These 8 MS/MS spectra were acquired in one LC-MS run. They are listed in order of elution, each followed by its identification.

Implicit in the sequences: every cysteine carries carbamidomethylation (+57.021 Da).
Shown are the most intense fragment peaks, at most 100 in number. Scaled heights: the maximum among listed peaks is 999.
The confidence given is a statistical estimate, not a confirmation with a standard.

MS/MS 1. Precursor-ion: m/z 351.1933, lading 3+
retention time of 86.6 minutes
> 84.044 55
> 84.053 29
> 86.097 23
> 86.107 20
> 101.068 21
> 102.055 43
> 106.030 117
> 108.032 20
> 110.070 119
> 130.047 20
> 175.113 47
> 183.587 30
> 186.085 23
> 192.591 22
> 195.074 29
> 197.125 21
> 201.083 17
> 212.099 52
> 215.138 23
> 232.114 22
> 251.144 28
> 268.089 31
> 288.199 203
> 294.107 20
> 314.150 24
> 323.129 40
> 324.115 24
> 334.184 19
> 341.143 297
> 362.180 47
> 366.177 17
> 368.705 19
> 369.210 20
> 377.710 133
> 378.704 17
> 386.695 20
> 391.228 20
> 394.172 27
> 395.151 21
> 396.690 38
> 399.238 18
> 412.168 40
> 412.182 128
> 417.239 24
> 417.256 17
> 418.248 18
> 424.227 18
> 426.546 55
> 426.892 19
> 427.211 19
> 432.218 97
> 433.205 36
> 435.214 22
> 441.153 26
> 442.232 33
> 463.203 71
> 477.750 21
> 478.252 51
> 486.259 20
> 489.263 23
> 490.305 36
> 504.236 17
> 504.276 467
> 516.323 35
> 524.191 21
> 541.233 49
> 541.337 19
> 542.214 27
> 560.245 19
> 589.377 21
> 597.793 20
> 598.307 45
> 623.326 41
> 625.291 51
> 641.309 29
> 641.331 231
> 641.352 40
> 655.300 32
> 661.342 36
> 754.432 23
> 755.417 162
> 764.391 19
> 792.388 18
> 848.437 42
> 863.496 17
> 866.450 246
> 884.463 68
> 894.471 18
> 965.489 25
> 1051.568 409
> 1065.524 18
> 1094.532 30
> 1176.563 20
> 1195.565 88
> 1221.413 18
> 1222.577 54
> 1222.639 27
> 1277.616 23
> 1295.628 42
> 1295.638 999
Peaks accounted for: {"y(4)": 490.305, "y(5) +V": 589.377, "b(4)": 463.203, "b(6) +VV": 661.342, "b(7) +M": 792.388, "b(7)^2+": 396.690, "a(7)": 764.391, "prec": 1051.568, "imm(L/I)": 86.097, "imm(H)": 110.070}
Possible sequences:
1. HSTHVVMLK - high, 85%
Error: -6.0 ppm

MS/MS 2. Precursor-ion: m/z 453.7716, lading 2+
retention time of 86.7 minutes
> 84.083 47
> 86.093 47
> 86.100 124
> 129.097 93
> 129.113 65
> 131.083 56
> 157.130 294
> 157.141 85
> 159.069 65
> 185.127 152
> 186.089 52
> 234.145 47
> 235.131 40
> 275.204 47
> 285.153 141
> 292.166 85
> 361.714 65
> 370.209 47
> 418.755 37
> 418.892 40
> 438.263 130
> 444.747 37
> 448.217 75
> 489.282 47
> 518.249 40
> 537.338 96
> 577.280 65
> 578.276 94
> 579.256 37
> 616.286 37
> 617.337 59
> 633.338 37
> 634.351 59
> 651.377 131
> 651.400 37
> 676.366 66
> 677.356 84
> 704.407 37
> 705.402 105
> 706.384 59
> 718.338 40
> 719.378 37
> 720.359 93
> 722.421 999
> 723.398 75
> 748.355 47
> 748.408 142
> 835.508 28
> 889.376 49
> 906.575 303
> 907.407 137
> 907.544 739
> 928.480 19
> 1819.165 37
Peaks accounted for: {"y(2) +KK": 275.204, "y(3) +Y": 438.263, "y(4) +V": 537.338, "y(5) +N": 651.377, "y(6) +A": 722.421, "y(6)^2+": 361.714, "y(7) +I": 835.508, "b(2) +AI": 185.127, "b(4) +AN": 370.209, "y(5)-17": 634.351, "y(6)-17": 705.402, "a(2)": 157.130, "int ANV": 285.153, "int ANVY": 448.217}
Possible sequences:
1. AIANVYKK - very high, 99%
Error: -5.3 ppm

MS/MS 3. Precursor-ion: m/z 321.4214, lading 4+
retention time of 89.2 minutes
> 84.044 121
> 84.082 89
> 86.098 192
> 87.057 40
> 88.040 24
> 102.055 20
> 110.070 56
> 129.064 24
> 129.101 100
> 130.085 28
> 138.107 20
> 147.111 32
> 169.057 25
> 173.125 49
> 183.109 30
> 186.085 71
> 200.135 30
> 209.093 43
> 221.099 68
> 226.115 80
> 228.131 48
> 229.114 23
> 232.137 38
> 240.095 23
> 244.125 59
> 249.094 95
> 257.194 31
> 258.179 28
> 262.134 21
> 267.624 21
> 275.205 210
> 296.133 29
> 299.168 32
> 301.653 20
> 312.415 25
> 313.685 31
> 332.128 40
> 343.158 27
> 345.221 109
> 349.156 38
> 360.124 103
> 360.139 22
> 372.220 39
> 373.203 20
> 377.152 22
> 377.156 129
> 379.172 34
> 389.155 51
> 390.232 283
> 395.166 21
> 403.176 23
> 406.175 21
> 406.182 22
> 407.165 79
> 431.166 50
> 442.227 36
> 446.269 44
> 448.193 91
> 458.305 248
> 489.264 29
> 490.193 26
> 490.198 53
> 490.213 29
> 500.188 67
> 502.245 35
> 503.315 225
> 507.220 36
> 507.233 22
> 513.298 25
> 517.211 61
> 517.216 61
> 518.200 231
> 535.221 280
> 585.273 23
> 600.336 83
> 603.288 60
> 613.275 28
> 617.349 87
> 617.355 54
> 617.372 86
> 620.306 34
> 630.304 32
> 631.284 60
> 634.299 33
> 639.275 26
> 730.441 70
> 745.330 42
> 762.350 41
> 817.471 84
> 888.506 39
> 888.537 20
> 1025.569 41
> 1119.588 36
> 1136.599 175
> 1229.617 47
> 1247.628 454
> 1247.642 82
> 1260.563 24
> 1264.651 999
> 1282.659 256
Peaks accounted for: {"y(1) +K": 147.111, "y(2) +K": 275.205, "y(2)^2+": 138.107, "y(3) +D": 390.232, "y(4) +L": 503.315, "y(5) +N": 617.355, "y(6) +L": 730.441, "y(7) +S": 817.471, "y(8) +A": 888.506, "y(9) +H": 1025.569, "y(9)^2+": 513.298, "b(3) +EQH": 395.166, "y(1)-18": 129.101, "y(1)-17": 130.085, "y(2)-18": 257.194, "y(2)-17": 258.179, "y(3)-18": 372.220, "y(3)-17": 373.203, "y(5)-17": 600.336, "y(10)-17": 1136.599, "b(2)-18": 240.095, "b(3)-18": 377.156, "b(4)-18": 448.193, "b(5)-18": 535.221, "b(7)-18": 762.350, "a(1)": 102.055, "prec": 1282.659, "int HAS": 296.133, "int NLD": 343.158, "imm(E-18)": 84.044, "imm(K-17)": 84.082, "imm(L/I)": 86.098, "imm(D)": 88.040, "imm(H)": 110.070}
Possible sequences:
1. EQHASLNLDKK - very high, 99%
Error: -8.7 ppm

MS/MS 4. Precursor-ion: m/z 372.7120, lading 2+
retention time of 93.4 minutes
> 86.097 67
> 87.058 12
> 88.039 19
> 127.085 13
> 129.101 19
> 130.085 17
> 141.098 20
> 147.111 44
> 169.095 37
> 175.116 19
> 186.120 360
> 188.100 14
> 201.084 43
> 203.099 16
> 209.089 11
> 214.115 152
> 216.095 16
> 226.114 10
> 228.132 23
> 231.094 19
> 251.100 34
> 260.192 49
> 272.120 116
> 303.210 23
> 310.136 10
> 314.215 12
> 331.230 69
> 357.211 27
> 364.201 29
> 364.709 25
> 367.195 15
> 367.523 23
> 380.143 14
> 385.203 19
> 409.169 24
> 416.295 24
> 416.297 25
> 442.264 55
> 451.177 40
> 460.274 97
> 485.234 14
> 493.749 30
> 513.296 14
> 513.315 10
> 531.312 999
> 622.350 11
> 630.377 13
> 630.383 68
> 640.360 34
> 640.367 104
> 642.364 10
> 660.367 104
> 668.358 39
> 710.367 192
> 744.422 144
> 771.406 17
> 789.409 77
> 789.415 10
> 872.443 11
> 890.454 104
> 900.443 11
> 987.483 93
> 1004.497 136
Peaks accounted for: {"y(1) +K": 147.111, "y(2) +I": 260.192, "y(3) +A": 331.230, "y(4) +E": 460.274, "y(5) +A": 531.312, "y(6) +V": 630.383, "b(2) +NV": 214.115, "b(5) +AEA": 485.234, "y(1)-18": 129.101, "y(1)-17": 130.085, "y(4)-18": 442.264, "y(5)-18": 513.296, "a(2)": 186.120, "prec-17^2+": 364.201, "prec": 744.422, "int AE": 201.084, "int AEA": 272.120, "int AEAI": 385.203, "imm(L/I)": 86.097}
Possible sequences:
1. NVAEAIK - very high, 99%
Error: -11.1 ppm

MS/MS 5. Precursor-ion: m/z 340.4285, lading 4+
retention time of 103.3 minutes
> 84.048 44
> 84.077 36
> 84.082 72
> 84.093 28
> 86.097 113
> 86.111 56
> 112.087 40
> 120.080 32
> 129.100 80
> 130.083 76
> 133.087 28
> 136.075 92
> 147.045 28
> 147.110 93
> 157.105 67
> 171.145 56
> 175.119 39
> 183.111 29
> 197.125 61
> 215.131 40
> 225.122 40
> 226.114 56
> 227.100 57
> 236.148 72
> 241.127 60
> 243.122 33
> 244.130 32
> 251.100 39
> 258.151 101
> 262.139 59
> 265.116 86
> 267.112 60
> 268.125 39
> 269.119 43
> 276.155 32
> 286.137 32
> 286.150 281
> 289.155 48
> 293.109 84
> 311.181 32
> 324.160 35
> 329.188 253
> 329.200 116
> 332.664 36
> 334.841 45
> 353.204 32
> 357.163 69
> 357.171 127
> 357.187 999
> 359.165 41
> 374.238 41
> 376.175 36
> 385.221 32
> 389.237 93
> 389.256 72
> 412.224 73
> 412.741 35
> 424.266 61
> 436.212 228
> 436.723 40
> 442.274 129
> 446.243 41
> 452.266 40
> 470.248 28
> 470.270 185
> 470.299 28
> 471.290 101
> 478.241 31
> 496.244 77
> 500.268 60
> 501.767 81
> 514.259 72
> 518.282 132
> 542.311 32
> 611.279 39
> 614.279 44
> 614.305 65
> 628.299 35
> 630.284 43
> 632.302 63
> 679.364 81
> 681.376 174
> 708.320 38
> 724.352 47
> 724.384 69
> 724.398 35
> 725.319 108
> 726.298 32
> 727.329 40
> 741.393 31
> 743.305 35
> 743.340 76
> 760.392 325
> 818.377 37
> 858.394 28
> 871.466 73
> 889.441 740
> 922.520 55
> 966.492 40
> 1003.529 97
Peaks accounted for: {"y(1) +K": 147.110, "y(2) +D": 262.139, "y(3) +N": 376.175, "y(5)^2+ +RD": 324.160, "y(6) +L": 760.392, "y(7) +E": 889.441, "y(8)^2+ +L": 501.767, "y(8)^3+": 334.841, "b(2) +RE": 286.150, "b(3) +A": 357.187, "b(4) +L": 470.270, "y(1)-18": 129.100, "y(2)-18": 244.130, "y(5)-17": 630.284, "y(7)-18^2+": 436.212, "b(2)-17": 269.119, "b(4)-18": 452.266, "b(8)-17": 966.492, "a(2)": 258.151, "a(3)": 329.188, "a(4)": 442.274, "int LRD": 385.221, "int ELRD": 514.259, "imm(L/I)": 86.097, "imm(R-17)": 112.087}
Possible sequences:
1. REALELRDNDK - very high, 99%
Error: -7.4 ppm

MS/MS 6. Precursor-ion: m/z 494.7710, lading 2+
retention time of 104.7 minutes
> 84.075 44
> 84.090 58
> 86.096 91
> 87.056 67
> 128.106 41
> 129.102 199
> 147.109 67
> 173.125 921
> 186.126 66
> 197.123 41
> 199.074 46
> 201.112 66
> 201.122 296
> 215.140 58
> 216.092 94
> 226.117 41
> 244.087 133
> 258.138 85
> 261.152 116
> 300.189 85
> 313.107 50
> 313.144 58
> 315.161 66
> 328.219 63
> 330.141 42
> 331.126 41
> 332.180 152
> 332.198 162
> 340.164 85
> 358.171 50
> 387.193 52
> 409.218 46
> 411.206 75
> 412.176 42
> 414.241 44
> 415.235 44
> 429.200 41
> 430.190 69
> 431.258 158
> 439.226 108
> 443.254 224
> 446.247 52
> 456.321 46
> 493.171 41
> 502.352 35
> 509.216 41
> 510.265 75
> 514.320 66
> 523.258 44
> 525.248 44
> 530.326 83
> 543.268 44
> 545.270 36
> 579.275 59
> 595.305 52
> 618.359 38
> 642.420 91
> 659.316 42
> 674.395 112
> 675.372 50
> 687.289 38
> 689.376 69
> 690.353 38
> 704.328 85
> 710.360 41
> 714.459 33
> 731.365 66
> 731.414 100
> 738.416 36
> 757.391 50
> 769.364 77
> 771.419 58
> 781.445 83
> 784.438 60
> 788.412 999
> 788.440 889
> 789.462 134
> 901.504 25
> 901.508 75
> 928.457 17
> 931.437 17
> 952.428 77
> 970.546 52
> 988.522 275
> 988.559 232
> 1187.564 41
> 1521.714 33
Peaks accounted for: {"y(2) +NK": 261.152, "y(3) +A": 332.198, "y(4) +V": 431.258, "y(5) +V": 530.326, "y(7) +GS": 674.395, "y(8) +G": 731.414, "y(9) +G": 788.440, "y(10) +L": 901.508, "b(2) +SL": 201.122, "b(4) +GG": 315.161, "y(1)-18": 129.102, "y(4)-17": 414.241, "imm(L/I)": 86.096, "imm(N)": 87.056}
Possible sequences:
1. SLGGGSVVANK - very high, 99%
Error: -7.5 ppm

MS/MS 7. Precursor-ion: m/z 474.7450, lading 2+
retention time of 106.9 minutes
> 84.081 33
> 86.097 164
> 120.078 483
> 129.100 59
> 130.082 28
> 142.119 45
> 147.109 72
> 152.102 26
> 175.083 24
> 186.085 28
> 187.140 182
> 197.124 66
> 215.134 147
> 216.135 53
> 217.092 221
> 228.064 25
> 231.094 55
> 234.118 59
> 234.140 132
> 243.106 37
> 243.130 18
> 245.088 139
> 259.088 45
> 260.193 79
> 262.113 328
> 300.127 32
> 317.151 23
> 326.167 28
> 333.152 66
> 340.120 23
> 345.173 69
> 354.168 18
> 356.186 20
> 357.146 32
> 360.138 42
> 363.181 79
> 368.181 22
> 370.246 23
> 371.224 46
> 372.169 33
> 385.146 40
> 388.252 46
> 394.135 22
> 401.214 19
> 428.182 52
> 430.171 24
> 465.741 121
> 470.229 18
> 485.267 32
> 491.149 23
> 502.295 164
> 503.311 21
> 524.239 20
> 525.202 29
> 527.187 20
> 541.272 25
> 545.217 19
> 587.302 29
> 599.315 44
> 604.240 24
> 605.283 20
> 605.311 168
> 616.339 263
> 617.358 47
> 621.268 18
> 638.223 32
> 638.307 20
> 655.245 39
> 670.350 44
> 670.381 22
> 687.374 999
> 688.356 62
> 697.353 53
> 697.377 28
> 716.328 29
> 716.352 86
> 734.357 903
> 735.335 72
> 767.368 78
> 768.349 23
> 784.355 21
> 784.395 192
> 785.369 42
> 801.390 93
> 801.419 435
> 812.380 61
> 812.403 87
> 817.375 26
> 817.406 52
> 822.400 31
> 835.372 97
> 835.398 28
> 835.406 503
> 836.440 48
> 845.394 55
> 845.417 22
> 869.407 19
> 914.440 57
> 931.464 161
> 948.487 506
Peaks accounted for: {"y(1) +K": 147.109, "y(2) +L": 260.193, "y(3) +Q": 388.252, "y(4) +N": 502.295, "y(5) +N": 616.339, "y(6) +A": 687.374, "y(7) +N": 801.419, "y(7)^2+": 401.214, "b(2) +FN": 262.113, "b(3) +A": 333.152, "y(1)-18": 129.100, "y(3)-17": 371.224, "y(4)-17": 485.267, "y(5)-17": 599.315, "y(6)-17": 670.350, "y(7)-17": 784.395, "b(2)-17": 245.088, "b(4)-17": 430.171, "b(7)-18": 784.355, "b(7)-17": 785.369, "a(2)": 234.118, "prec-18^2+": 465.741, "prec": 948.487, "int NAN": 300.127, "int NNQL": 470.229, "imm(K-17)": 84.081, "imm(L/I)": 86.097, "imm(F)": 120.078}
Possible sequences:
1. FNANNQLK - very high, 99%
Error: -7.4 ppm

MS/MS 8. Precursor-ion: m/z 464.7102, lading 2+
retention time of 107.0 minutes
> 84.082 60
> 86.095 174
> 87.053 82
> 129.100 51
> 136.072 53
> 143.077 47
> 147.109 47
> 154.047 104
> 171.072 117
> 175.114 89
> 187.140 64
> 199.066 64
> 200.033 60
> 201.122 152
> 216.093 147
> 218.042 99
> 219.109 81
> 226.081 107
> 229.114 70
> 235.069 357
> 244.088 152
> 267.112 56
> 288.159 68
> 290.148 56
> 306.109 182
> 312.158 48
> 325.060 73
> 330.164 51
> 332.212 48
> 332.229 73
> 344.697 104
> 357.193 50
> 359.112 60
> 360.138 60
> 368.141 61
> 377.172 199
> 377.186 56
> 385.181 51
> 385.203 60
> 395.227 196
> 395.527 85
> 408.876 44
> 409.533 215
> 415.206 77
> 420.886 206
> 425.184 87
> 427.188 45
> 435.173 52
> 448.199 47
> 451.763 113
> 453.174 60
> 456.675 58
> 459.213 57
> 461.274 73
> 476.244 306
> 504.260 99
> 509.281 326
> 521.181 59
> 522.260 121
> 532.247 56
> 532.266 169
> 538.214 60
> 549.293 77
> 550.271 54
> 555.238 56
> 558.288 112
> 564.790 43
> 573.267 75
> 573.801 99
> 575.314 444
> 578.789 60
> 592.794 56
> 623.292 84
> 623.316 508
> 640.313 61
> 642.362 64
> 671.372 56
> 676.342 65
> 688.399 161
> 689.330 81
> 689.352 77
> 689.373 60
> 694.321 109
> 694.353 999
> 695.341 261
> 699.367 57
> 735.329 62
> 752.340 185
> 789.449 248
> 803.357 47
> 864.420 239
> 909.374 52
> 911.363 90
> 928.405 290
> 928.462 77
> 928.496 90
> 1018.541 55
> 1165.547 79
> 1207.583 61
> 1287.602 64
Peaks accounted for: {"y(1) +R": 175.114, "y(2) +D": 290.148, "y(3) +S": 377.172, "y(4) +V": 476.244, "y(5) +F": 623.316, "y(5)^2+": 312.158, "y(6) +A": 694.353, "b(2) +SM[Oxidation]": 235.069, "b(3) +A": 306.109, "b(4) +F": 453.174, "y(4)-17": 459.213, "y(6)-18": 676.342, "b(4)-18": 435.173, "a(4)": 425.184}
Possible sequences:
1. SM[Oxidation]AFVSDR - very high, 99%
Error: -6.6 ppm

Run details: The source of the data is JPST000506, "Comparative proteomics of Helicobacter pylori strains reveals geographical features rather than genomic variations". Sample details: organism: Helicobacter pylori. Proteins were subjected to digestion with trypsin.